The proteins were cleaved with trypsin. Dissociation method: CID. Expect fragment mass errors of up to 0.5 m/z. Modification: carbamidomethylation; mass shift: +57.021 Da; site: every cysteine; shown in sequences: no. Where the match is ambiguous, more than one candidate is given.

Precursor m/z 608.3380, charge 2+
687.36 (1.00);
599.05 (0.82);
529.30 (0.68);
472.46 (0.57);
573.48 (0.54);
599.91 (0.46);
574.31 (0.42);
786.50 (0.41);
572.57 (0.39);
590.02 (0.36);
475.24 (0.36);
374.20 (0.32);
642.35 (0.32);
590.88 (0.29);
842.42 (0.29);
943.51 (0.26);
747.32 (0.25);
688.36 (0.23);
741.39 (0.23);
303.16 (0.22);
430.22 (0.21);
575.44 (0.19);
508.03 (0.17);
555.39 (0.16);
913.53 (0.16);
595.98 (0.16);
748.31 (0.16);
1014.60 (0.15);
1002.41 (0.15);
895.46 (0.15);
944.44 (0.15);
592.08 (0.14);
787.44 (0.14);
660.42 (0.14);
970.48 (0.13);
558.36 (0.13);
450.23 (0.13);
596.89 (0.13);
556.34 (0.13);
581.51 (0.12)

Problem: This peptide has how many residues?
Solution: Residues: 12.

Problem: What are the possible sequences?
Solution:
* NSDLVIVTAGAR, 99%

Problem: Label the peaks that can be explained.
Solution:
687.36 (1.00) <y7>;
599.05 (0.82) <p-H2O++>;
529.30 (0.68) <b5>;
472.46 (0.57) <?>;
573.48 (0.54) <?>;
599.91 (0.46) <?>;
574.31 (0.42) <y6>;
786.50 (0.41) <y8>;
572.57 (0.39) <?>;
590.02 (0.36) <?>;
475.24 (0.36) <y5>;
374.20 (0.32) <y4>;
642.35 (0.32) <b6>;
590.88 (0.29) <?>;
842.42 (0.29) <b8>;
943.51 (0.26) <?>;
747.32 (0.25) <?>;
688.36 (0.23) <y7 isotope>;
741.39 (0.23) <b7>;
303.16 (0.22) <y3>;
430.22 (0.21) <b4>;
575.44 (0.19) <y6 isotope>;
508.03 (0.17) <y10++>;
555.39 (0.16) <?>;
913.53 (0.16) <b9>;
595.98 (0.16) <?>;
748.31 (0.16) <?>;
1014.60 (0.15) <y10>;
1002.41 (0.15) <?>;
895.46 (0.15) <b9-H2O>;
944.44 (0.15) <?>;
592.08 (0.14) <?>;
787.44 (0.14) <y8 isotope>;
660.42 (0.14) <?>;
970.48 (0.13) <b10>;
558.36 (0.13) <?>;
450.23 (0.13) <y9++>;
596.89 (0.13) <?>;
556.34 (0.13) <?>;
581.51 (0.12) <?>

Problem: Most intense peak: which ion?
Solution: m/z 687.36 corresponds to y7, i.e. the last 7 residues (IVTAGAR), charge 1+.